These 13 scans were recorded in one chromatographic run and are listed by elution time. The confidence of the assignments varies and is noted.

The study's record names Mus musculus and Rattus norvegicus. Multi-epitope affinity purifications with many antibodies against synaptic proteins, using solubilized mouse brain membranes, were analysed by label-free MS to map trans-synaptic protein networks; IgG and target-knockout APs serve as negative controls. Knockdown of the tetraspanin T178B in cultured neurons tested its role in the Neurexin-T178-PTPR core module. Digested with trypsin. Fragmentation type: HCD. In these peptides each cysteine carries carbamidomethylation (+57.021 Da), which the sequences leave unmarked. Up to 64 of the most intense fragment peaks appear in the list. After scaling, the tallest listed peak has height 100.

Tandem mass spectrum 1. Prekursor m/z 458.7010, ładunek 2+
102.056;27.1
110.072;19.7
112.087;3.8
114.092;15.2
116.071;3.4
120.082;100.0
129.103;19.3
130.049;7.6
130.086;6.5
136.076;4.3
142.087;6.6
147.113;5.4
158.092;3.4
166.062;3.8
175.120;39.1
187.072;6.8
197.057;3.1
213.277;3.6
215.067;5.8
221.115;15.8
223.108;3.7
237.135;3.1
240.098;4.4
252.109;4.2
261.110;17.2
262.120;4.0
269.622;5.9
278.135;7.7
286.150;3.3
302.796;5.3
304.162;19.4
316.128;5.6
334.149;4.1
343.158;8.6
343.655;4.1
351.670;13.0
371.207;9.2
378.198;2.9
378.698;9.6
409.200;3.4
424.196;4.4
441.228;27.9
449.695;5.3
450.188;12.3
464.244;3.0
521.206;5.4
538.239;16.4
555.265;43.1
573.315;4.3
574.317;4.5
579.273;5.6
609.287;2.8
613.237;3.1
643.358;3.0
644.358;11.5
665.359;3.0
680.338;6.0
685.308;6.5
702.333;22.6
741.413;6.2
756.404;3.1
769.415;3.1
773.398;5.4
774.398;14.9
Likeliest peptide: (+27.99)-GEFNHER
Assignment confidence: 0.90
Bonds covered: 4 of 6; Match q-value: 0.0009; Precursor neutral mass: 915.387 Da
Peak assignments:
102.06 → imm E
110.07 → imm H
112.09 → imm R-NH3
120.08 → imm F
158.09 → y1-NH3
175.12 → y1
187.07 → a2
197.06 → b2-H2O
215.07 → b2
252.11 → int NH
262.12 → int FN
269.62 → y4-NH3 2+
278.14 → y4 2+
286.15 → y2-H2O
304.16 → y2
343.16 → y5-NH3 2+
351.67 → y5 2+
424.20 → y3-NH3
449.70 → precursor-H2O 2+
450.19 → precursor-NH3 2+
538.24 → y4-NH3
555.27 → y4
613.24 → b5
685.31 → y5-NH3
702.33 → y5

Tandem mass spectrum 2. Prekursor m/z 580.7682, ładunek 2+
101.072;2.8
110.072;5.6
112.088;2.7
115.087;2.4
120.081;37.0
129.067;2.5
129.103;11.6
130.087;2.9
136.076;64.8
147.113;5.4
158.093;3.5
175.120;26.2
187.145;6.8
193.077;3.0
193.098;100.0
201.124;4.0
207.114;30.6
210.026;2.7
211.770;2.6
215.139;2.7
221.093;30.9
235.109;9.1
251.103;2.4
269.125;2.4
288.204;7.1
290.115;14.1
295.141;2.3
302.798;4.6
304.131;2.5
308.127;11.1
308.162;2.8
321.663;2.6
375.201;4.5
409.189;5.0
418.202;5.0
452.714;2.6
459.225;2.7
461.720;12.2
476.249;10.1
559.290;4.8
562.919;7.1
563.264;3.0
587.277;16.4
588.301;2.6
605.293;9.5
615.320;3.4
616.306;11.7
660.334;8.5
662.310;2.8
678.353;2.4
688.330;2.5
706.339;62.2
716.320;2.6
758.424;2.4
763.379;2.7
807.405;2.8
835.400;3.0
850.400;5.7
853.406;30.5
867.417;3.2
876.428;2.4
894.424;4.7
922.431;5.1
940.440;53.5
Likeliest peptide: GYSFTT(+27.99)TAER
Assignment confidence: 0.85
Bonds covered: 7 of 9; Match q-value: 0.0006; Precursor neutral mass: 1159.522 Da
Peak assignments:
112.09 → imm R-NH3
120.08 → imm F
136.08 → imm Y
158.09 → y1-NH3
175.12 → y1
193.10 → a2
207.11 → int SF-CO
221.09 → b2
235.11 → int SF
251.10 → int YS
290.12 → b3-H2O
308.13 → b3
375.20 → y3
418.20 → y7-H2O 2+
459.23 → y4-NH3
461.72 → y8-H2O 2+
476.25 → y4
587.28 → y5-H2O
605.29 → y5
688.33 → y6-H2O
706.34 → y6
835.40 → y7-H2O
853.41 → y7
922.43 → y8-H2O
940.44 → y8

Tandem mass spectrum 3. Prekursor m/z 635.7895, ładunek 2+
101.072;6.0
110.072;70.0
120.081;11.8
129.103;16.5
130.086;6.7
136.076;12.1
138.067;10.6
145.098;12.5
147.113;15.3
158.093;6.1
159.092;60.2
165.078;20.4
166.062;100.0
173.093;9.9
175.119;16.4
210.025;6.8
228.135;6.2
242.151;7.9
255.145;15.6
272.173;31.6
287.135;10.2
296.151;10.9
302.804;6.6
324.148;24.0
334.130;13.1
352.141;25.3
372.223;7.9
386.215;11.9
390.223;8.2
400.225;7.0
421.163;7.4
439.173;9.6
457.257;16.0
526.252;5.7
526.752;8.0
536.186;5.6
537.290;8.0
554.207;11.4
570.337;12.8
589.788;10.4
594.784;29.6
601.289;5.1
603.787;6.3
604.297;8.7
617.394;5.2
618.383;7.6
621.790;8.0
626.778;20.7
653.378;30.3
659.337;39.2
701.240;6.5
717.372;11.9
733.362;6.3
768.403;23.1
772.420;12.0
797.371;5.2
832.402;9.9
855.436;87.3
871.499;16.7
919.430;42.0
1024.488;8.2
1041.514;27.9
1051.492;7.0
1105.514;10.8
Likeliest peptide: (+27.99)-HWSDM(+15.99)LANPR
Assignment confidence: 0.90
Bonds covered: 9 of 9; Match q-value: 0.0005; Precursor neutral mass: 1269.564 Da
Peak assignments:
110.07 → imm H
138.07 → a1
158.09 → y1-NH3
159.09 → imm W
166.06 → b1
175.12 → y1
255.15 → y2-NH3
272.17 → y2
324.15 → a2
334.13 → b2-H2O
352.14 → b2
386.22 → y3
421.16 → b3-H2O
439.17 → b3
457.26 → y4
536.19 → b4-H2O
554.21 → b4
570.34 → y5
603.79 → precursor-CH4SO 2+
626.78 → precursor-H2O 2+
653.38 → y6-CH4SO
701.24 → b5
717.37 → y6
768.40 → y7-CH4SO
832.40 → y7
855.44 → y8-CH4SO
919.43 → y8
1041.51 → y9-CH4SO
1105.51 → y9

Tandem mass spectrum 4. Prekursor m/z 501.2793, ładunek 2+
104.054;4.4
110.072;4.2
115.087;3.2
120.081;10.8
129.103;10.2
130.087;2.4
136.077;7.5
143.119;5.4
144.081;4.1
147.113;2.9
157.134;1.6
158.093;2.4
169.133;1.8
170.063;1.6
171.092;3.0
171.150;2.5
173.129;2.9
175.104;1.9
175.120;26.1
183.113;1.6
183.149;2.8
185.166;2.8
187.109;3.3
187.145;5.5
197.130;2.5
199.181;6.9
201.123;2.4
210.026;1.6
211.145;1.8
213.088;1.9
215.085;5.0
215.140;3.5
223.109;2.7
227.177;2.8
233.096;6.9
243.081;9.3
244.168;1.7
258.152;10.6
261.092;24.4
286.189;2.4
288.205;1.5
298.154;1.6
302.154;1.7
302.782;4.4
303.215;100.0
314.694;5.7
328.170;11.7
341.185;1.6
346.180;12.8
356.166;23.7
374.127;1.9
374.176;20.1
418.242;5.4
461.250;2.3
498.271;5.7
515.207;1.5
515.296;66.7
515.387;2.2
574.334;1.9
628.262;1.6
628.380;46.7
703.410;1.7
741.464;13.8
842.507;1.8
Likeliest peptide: (+27.99)-MTILPDKR
Assignment confidence: 0.85
Bonds covered: 7 of 7; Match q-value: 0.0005; Precursor neutral mass: 1000.544 Da
Peak assignments:
104.05 → imm M
158.09 → y1-NH3
175.12 → y1
183.15 → int LP-CO
187.15 → int TI-CO
197.13 → int TI-H2O
199.18 → int IL-CO
211.15 → int LP
213.09 → int PD
215.14 → int TI
227.18 → int IL
233.10 → a2
243.08 → b2-H2O
258.15 → y4 2+
261.09 → b2
286.19 → y2-NH3
303.22 → y2
314.69 → y5 2+
341.19 → int PDK
346.18 → a3
356.17 → b3-H2O
374.18 → b3
418.24 → y3
498.27 → y4-NH3
515.30 → y4
628.38 → y5
741.46 → y6
842.51 → y7

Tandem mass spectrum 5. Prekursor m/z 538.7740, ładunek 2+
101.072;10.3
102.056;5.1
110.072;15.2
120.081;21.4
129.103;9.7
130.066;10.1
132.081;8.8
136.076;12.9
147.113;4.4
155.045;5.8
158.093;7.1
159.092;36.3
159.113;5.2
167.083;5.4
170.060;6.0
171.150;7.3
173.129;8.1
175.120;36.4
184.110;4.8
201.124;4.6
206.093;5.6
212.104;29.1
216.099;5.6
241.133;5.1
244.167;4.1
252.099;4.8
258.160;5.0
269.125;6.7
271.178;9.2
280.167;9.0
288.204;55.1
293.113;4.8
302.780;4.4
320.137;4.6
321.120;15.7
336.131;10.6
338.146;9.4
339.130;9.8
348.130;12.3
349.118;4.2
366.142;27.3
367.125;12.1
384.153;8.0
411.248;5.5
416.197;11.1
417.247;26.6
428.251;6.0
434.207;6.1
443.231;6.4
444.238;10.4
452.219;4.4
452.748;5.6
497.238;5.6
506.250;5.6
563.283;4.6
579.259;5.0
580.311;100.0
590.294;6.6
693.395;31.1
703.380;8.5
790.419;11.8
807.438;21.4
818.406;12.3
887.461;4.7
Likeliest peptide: (+27.99)-SGPNIYELR
Assignment confidence: 0.85
Bonds covered: 7 of 8; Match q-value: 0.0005; Precursor neutral mass: 1075.533 Da
Peak assignments:
102.06 → imm E
136.08 → imm Y
155.05 → b2-H2O
158.09 → y1-NH3
175.12 → y1
184.11 → int PN-CO
212.10 → int PN
252.10 → b3-H2O
269.13 → int GPN
271.18 → y2-NH3
288.20 → y2
293.11 → int YE
366.14 → b4-H2O
367.13 → b4-NH3
384.15 → b4
417.25 → y3
444.24 → y7-NH3 2+
452.75 → y7 2+
497.24 → b5
563.28 → y4-NH3
580.31 → y4
693.40 → y5
790.42 → y6-NH3
807.44 → y6
887.46 → y7-NH3

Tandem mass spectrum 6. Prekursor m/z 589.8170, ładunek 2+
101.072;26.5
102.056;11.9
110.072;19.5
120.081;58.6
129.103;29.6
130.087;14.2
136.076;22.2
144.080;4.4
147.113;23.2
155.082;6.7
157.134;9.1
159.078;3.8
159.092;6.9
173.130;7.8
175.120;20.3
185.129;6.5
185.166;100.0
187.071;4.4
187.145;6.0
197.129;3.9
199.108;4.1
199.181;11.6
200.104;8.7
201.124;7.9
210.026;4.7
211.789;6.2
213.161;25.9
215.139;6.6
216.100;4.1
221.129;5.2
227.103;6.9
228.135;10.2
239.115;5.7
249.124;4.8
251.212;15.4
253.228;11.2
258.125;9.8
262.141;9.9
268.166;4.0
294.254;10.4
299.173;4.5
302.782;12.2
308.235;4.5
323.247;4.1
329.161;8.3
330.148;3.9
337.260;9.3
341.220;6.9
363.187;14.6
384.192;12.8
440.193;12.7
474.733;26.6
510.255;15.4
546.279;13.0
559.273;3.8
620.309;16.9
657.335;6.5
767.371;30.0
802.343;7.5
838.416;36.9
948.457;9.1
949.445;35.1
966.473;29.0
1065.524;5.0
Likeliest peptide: unknown
Precursor neutral mass: 1177.619 Da

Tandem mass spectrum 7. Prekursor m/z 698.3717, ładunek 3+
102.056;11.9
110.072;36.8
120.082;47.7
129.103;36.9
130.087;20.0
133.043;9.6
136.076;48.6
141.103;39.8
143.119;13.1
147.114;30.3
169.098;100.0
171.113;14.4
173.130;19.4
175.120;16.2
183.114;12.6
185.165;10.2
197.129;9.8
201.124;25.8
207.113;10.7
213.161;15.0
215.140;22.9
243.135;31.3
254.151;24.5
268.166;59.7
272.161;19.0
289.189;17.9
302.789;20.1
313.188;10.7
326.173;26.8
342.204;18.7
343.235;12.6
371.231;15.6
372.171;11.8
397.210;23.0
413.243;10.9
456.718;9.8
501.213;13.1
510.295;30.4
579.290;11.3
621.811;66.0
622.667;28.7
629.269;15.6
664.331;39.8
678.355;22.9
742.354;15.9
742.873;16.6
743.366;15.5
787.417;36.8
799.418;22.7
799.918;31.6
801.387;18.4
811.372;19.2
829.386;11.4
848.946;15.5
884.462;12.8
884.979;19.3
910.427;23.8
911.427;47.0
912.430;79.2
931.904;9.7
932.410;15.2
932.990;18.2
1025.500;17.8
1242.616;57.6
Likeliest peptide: (+27.99)-SIPAVLEIPSKEHPYDAAK
Assignment confidence: 0.85
Bonds covered: 11 of 18; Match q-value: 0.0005; Precursor neutral mass: 2092.093 Da
Peak assignments:
102.06 → imm E
110.07 → imm H
129.10 → y1-H2O
130.09 → y1-NH3
136.08 → imm Y
147.11 → y1
201.12 → a2
268.17 → int PAV
272.16 → y3-NH3
289.19 → y3
313.19 → int PSK
326.17 → b3
342.20 → int VLE
397.21 → b4
413.24 → int AVLE
456.72 → y8-H2O 2+
510.30 → int PAVLE
579.29 → int PSKEH
621.81 → y11 2+
664.33 → y6
678.36 → y12 2+
742.87 → y13 2+
799.42 → y14 2+
799.92 → y14 2+ isotope
801.39 → y7
848.95 → y15 2+
884.46 → y16 2+
912.43 → y8-H2O
932.99 → y17 2+
1242.62 → y11

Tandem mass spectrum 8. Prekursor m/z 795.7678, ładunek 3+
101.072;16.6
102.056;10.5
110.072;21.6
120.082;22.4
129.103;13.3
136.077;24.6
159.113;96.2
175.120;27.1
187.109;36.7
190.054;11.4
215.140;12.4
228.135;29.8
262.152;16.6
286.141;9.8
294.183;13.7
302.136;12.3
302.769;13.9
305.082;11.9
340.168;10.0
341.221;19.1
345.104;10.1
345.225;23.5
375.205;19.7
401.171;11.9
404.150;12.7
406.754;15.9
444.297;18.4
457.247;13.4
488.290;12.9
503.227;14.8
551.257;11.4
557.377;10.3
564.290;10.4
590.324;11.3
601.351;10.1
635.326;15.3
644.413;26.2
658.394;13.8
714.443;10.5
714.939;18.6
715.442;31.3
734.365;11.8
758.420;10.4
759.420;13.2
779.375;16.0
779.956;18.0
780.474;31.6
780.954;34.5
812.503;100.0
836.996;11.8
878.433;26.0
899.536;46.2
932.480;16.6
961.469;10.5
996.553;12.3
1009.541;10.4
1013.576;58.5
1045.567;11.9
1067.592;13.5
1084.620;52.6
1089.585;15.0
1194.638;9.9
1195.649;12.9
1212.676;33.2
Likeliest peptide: SVDN(+0.98)GIFVQLVQANSPASLVGLR
Assignment confidence: 0.80
Other candidates: SVDNGIFVQ(+0.98)LVQANSPASLVGLR [0.10]
Precursor neutral mass: 2384.282 Da
Peak assignments under the best match:
101.07 → imm Q
120.08 → imm F
159.11 → a2
175.12 → y1
187.11 → b2
228.14 → int VQ
286.14 → int N(+0.98)GI
302.14 → b3
341.22 → int VQL
345.23 → y3
375.21 → int FVQ
401.17 → int DN(+0.98)GI
406.75 → y8 2+
444.30 → y4
488.29 → int IFVQ
557.38 → y5
644.41 → y6
812.50 → y8
899.54 → y9
961.47 → b9
996.55 → y10-NH3
1013.58 → y10
1067.59 → y11-NH3
1084.62 → y11
1195.65 → y12-NH3
1212.68 → y12

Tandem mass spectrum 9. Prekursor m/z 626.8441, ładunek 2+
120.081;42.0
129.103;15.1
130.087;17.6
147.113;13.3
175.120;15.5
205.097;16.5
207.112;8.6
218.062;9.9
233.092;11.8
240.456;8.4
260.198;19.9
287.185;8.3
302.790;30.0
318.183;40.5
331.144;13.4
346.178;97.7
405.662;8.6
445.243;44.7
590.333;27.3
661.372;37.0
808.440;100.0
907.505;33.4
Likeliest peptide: (+27.99)-GFLVFAGCLLK
Assignment confidence: 0.90
Bonds covered: 7 of 10; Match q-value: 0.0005; Precursor neutral mass: 1251.674 Da
Peak assignments:
120.08 → imm F
129.10 → y1-H2O
130.09 → y1-NH3
147.11 → y1
205.10 → a2
218.06 → int GC
233.09 → b2
260.20 → y2
318.18 → a3
331.14 → int GCL
346.18 → b3
445.24 → b4
590.33 → y5
661.37 → y6
808.44 → y7
907.51 → y8

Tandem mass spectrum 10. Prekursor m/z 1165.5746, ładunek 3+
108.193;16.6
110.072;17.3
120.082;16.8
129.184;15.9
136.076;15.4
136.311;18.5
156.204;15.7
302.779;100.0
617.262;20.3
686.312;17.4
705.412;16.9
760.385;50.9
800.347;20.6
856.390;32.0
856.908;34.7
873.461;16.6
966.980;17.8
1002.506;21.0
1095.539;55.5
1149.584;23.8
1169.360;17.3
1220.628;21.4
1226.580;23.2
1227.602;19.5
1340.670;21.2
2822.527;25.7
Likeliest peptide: (+27.99)-SAIRDDNPVVMLENELMYGVAFELPTEAQSK
Assignment confidence: 0.35
Precursor neutral mass: 3493.702 Da
Peak assignments:
120.08 → imm F
136.08 → imm Y
686.31 → b6
760.39 → y7
800.35 → b7
856.39 → b15 2+
873.46 → y8
1002.51 → y9
1095.54 → b10
1149.58 → y10
1220.63 → y11
1226.58 → b11

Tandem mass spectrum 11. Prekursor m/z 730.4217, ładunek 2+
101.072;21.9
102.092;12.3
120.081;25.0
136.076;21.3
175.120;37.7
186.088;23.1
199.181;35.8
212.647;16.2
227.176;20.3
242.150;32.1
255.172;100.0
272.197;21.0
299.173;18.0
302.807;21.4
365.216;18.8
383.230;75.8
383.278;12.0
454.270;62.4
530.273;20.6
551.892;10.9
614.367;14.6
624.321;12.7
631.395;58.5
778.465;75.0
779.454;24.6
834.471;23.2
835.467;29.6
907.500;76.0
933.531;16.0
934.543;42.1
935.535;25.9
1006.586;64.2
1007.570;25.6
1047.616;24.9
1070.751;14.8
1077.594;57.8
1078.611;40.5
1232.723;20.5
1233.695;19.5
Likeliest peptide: (+27.99)-ILQAVEFPFLVR
Assignment confidence: 0.85
Bonds covered: 7 of 11; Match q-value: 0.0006; Precursor neutral mass: 1458.829 Da
Peak assignments:
101.07 → imm Q
120.08 → imm F
175.12 → y1
227.18 → a2
242.15 → int LQ
255.17 → b2
299.17 → int QAV
365.22 → b3-H2O
383.23 → b3
454.27 → b4
614.37 → y5-NH3
631.40 → y5
778.47 → y6
907.50 → y7
1006.59 → y8

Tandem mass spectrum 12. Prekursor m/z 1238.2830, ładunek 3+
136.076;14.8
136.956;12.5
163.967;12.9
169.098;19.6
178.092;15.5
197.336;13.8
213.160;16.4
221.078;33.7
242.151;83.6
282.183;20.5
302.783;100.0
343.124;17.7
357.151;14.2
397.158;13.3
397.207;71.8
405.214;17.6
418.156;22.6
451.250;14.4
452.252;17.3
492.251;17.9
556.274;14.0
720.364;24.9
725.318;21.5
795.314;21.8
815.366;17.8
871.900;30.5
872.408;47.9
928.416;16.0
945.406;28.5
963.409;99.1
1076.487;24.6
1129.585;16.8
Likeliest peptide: LQYSLDYDFQNNQLLVGIIQAAELPALDMGGTSD
Assignment confidence: 0.60
Precursor neutral mass: 3711.827 Da
Peak assignments:
136.08 → imm Y
169.10 → int PA
213.16 → int LV
221.08 → y2
242.15 → b2
282.18 → int LPA
357.15 → int QNN
397.21 → int PALD
405.21 → b3
418.16 → y5-H2O
492.25 → b4
720.36 → b6
795.31 → y8
945.41 → y10-H2O
963.41 → y10
1076.49 → y11

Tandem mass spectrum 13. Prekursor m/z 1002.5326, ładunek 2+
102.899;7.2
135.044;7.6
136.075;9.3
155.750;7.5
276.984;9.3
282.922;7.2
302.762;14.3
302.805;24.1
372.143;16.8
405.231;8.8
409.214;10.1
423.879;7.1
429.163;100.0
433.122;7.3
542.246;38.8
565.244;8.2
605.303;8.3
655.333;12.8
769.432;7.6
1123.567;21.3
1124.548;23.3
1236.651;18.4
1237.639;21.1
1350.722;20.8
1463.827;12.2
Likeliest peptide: (+27.99)-DDIGIILINQYIAEMVR
Assignment confidence: 0.90
Bonds covered: 8 of 16; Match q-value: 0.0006; Precursor neutral mass: 2003.051 Da
Peak assignments:
136.08 → imm Y
372.14 → b3
405.23 → y3
429.16 → b4
542.25 → b5
605.30 → y5
655.33 → b6
1123.57 → y9
1236.65 → y10